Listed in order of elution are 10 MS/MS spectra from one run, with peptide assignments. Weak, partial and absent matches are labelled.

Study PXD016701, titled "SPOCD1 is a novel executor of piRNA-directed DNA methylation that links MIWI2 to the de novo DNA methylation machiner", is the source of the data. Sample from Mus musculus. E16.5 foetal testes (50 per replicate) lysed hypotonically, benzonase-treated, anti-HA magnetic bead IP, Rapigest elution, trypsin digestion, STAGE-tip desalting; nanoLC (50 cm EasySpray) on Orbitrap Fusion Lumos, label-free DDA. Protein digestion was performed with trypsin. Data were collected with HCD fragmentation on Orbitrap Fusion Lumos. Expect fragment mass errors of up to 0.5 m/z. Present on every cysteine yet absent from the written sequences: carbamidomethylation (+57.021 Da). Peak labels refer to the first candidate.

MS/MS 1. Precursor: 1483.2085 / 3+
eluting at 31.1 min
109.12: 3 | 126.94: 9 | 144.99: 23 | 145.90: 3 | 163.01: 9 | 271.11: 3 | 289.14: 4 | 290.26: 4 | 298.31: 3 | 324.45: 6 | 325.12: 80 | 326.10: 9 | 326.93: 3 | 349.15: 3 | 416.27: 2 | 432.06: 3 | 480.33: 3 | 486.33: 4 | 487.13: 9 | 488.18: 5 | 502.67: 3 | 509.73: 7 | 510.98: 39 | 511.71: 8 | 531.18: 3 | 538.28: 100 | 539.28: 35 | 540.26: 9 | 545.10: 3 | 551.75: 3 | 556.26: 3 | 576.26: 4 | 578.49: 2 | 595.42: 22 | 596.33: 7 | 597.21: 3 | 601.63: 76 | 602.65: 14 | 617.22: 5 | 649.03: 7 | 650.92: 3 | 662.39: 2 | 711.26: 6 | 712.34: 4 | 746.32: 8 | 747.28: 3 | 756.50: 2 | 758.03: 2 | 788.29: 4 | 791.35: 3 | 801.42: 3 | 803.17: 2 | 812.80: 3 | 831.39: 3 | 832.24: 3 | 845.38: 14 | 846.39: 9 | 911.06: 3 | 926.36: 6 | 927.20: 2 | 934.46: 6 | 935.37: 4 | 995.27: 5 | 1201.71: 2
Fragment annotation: nothing assigned
Candidate: no confident match

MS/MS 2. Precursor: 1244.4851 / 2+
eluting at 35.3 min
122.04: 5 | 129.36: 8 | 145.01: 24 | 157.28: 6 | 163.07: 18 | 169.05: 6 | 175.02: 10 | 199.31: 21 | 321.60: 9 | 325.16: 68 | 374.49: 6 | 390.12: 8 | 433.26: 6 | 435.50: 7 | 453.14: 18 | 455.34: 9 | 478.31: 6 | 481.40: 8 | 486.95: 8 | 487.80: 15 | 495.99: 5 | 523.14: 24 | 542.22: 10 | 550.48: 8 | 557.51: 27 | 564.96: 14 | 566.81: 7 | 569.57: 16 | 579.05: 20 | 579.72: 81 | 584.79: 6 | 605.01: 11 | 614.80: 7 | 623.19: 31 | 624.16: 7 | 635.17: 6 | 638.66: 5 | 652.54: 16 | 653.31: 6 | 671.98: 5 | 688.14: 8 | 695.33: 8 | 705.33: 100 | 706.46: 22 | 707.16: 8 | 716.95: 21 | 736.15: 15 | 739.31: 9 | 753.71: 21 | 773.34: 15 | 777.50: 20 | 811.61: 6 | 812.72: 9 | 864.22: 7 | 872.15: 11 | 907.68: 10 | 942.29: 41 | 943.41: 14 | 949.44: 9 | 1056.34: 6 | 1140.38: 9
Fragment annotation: nothing assigned
Candidate: unknown

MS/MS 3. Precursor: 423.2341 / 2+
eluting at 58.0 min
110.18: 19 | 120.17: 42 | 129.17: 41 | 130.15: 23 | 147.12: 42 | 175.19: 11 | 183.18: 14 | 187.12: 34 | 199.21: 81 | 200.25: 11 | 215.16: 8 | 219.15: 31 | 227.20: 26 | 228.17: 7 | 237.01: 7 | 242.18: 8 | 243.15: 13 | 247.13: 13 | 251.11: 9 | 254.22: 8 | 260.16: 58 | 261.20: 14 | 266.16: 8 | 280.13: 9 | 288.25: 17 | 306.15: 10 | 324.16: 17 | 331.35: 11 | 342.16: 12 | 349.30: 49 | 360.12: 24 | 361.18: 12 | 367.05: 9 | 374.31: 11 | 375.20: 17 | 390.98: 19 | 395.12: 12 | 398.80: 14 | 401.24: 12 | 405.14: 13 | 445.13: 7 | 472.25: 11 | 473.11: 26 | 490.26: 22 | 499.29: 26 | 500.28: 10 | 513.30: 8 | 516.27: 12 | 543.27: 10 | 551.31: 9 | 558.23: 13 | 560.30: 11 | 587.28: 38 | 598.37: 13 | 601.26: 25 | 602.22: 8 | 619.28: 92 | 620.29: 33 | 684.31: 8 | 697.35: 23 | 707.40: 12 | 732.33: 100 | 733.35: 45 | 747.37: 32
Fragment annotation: y1 +K at 147.12 | y2 +L at 260.16 | y3 +D at 375.20 | y4 +D at 490.26 | y5 +E at 619.28 | y6 +L at 732.33 | b2 +IL at 227.20 | y1-H2O at 129.17 | y2-H2O at 242.18 | y2-NH3 at 243.15 | y4-H2O at 472.25 | y5-H2O at 601.26 | a2 at 199.21 | y5 M+1 at 620.29 | y6 M+1 at 733.35
Candidate: ILEDDLK [very likely, 95%]

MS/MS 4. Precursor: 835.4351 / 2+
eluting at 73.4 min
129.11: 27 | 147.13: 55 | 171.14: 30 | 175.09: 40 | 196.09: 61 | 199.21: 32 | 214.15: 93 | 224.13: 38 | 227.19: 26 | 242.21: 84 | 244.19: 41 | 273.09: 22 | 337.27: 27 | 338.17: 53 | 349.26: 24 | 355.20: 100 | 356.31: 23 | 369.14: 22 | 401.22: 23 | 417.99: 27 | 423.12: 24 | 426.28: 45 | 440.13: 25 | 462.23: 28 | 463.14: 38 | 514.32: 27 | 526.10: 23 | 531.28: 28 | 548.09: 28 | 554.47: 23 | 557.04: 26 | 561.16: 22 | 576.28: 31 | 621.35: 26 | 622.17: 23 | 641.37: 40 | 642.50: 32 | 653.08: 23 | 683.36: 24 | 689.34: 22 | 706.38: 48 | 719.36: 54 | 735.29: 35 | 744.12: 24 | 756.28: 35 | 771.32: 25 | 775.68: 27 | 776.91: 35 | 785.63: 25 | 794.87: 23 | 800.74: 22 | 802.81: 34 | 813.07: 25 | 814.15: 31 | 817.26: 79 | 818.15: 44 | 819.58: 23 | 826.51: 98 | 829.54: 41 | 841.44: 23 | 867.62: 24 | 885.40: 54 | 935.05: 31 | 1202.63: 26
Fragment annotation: nothing assigned
Candidate: unidentified

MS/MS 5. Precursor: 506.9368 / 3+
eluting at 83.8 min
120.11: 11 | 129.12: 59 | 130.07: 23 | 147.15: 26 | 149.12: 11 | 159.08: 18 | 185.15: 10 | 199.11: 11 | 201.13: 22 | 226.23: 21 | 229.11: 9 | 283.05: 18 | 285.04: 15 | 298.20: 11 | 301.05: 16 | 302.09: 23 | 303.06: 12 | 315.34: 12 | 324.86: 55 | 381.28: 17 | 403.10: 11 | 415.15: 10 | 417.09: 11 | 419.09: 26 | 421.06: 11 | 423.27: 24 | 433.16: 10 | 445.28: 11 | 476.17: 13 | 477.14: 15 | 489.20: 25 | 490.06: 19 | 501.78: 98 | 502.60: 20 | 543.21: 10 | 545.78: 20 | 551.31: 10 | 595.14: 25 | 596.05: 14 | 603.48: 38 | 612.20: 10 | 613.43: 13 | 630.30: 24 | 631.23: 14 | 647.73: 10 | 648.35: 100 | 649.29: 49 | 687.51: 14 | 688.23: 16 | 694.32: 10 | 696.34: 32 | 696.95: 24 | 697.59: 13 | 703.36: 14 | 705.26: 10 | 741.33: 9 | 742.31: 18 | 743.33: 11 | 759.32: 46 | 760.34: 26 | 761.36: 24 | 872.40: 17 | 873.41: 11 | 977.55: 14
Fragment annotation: y1 +K at 147.15 | y3 +KQ at 403.10 | y7 at 872.40 | b2 +DI at 229.11 | b9^2 at 501.78 | y1-H2O at 129.12 | b3-H2O at 298.20 | a2 at 201.13 | b11-H2O^2 or y5-H2O at 613.43 | y6 or b7 at 759.32 | y7 M+1 at 873.41
Candidate: DISQDSLQDIKQK as its M+1 isotope [long shot, 35%] / KFPKEGSDSSPALR [long shot, 15%]
The fragments do not clearly separate these candidates.

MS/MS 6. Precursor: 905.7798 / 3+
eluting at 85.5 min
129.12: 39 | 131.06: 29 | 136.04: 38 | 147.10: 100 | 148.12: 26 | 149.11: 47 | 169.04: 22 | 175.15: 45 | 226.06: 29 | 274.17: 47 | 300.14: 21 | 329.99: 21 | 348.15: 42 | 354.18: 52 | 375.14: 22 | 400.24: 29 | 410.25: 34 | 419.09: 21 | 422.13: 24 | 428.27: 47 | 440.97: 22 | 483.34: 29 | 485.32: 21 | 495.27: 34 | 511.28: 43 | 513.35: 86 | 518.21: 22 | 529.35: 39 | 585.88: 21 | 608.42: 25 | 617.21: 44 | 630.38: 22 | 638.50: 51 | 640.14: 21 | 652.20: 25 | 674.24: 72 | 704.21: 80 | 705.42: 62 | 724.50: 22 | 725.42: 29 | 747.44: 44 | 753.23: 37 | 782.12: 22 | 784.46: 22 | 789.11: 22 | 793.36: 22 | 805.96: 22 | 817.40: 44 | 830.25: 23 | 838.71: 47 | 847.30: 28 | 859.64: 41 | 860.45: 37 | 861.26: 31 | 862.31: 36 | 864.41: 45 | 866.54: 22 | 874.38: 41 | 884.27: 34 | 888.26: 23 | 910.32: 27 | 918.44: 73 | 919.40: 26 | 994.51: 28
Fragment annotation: y1 +R at 175.15 | y3 +AE at 375.14 | y5 +NQ at 617.21 | y6 +S at 704.21 | y7 +L at 817.40 | y8 +T at 918.44 | y14^2 at 847.30 | b4 at 400.24 | b5 +I at 513.35 | y12-H2O^2 at 725.42 | b5-H2O at 495.27 | a5 or y4-H2O at 485.32 | imm. Y at 136.04 | y8 M+1 at 919.40
Candidate: IKSAIPSYYPQQYEETLSNQAER [very likely, 90%]

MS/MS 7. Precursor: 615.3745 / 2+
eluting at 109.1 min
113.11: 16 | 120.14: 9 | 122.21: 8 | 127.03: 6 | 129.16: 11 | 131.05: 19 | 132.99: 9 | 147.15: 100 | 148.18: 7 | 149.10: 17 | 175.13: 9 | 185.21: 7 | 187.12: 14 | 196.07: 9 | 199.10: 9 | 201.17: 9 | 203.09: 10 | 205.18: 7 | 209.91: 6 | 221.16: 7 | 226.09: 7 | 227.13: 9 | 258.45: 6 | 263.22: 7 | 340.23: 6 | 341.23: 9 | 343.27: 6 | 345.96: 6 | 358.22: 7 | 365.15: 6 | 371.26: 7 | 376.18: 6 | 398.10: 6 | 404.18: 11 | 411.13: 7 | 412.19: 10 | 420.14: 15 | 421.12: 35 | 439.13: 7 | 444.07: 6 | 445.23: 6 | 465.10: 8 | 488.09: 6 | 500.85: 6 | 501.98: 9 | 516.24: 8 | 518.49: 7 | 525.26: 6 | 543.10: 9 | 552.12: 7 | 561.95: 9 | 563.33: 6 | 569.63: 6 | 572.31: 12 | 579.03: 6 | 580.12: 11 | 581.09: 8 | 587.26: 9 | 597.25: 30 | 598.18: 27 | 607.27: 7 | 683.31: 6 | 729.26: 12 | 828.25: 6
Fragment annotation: nothing assigned
Candidate: no peptide assigned

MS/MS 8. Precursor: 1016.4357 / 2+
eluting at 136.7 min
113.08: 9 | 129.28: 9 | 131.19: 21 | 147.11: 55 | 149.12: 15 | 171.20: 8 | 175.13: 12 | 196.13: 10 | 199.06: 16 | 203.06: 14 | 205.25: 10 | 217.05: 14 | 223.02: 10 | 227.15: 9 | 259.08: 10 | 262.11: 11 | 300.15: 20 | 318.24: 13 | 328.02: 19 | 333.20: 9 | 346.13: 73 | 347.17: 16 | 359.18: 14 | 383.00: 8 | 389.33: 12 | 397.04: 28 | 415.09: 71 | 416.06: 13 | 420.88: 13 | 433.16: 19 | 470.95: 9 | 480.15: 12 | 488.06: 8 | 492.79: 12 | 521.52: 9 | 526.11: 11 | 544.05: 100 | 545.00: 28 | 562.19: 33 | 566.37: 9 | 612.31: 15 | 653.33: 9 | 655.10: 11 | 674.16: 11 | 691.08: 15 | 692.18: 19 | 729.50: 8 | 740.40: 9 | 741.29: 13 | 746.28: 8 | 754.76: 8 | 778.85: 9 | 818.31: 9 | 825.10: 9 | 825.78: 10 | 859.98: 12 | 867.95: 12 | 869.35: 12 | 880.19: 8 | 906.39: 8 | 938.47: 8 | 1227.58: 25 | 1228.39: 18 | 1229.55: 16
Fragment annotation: nothing assigned
Candidate: unidentified

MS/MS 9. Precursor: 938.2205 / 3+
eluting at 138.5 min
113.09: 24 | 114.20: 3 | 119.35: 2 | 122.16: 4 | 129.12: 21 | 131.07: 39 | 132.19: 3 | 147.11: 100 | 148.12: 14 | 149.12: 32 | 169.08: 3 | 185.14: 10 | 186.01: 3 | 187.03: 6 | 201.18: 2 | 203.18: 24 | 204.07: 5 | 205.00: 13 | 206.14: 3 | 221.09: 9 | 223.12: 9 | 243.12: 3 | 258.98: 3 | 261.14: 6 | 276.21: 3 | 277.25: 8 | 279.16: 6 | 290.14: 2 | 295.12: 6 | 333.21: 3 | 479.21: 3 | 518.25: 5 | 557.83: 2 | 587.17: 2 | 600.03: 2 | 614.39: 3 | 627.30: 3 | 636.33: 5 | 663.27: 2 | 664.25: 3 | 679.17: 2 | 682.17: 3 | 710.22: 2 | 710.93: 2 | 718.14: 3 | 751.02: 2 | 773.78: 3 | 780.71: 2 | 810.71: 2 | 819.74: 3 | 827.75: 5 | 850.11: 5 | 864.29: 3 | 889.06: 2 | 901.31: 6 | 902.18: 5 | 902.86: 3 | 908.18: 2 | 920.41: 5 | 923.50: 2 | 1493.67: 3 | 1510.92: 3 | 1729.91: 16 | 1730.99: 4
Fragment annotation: nothing assigned
Candidate: unassigned

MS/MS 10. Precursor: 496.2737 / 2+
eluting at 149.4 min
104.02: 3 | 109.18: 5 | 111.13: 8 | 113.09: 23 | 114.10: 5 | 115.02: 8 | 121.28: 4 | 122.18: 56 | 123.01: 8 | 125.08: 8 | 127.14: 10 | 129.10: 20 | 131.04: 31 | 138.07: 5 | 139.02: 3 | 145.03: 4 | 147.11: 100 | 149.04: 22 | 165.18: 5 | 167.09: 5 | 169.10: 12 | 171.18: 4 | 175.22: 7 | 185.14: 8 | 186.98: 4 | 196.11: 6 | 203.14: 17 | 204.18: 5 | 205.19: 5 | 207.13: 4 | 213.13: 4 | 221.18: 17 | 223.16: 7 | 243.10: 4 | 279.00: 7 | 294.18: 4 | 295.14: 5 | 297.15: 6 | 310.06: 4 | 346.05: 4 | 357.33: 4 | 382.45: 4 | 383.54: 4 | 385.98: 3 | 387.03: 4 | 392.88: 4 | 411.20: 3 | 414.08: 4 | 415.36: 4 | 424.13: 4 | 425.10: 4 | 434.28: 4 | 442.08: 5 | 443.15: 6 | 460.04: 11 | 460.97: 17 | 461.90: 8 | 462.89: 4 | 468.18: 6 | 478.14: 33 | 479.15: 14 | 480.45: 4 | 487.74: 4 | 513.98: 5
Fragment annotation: nothing assigned
Candidate: unassigned